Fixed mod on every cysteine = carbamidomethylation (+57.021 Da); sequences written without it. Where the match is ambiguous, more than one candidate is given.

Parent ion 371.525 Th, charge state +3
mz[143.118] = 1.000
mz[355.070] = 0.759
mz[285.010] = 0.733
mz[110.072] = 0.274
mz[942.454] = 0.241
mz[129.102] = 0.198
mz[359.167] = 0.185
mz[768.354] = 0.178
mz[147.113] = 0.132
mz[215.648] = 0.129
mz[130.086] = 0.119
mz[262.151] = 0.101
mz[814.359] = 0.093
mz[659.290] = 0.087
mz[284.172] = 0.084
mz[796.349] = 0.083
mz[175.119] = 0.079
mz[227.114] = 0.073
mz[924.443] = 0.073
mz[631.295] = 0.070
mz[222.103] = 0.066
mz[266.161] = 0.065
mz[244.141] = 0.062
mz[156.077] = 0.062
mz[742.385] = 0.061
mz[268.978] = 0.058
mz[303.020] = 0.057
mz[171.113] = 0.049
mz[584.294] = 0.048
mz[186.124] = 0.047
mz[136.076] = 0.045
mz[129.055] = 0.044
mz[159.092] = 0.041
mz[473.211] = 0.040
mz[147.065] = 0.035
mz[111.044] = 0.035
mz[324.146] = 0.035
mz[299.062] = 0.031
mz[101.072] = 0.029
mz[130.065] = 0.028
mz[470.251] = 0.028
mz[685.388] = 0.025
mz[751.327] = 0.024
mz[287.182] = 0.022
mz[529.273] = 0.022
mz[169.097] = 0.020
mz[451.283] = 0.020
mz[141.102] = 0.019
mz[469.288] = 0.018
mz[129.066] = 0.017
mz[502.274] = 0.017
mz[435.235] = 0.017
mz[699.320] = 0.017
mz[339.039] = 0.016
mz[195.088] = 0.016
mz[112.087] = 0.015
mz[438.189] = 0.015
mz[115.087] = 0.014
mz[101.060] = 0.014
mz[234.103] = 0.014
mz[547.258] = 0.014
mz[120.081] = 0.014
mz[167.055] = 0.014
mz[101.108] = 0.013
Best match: GISRDNWHK
Confidence: 99%
PTMs: none; Molecular formula: C48H73N17O14; Intensity explained: 45%; Bond coverage: 6 of 8; Measured neutral mass: 1111.553 Da; Order taken from the database: G1-I2, S3-R4
Fragment matches: {"101.108": "Imm-K", "110.072": "Imm-H", "112.087": "Imm-R-17", "129.102": "y1-18", "130.086": "y1-17", "143.118": "a2", "147.113": "y1", "159.092": "Imm-W", "171.113": "b2", "227.114": "y3-17(2+)", "266.161": "y2-18", "284.172": "y2", "359.167": "internal SRD", "438.189": "internal NWH", "470.251": "y3", "473.211": "internal SRDN", "529.273": "b5", "584.294": "y4", "699.320": "y5", "924.443": "y7-18", "942.454": "y7"}

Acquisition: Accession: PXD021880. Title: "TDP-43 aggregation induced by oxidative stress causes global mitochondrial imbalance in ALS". Organism of origin: Mus musculus. Cleavage enzyme: trypsin. Mass spectrometer: Q Exactive HF. The software merged each recognised isotope cluster into one peak at charge 1.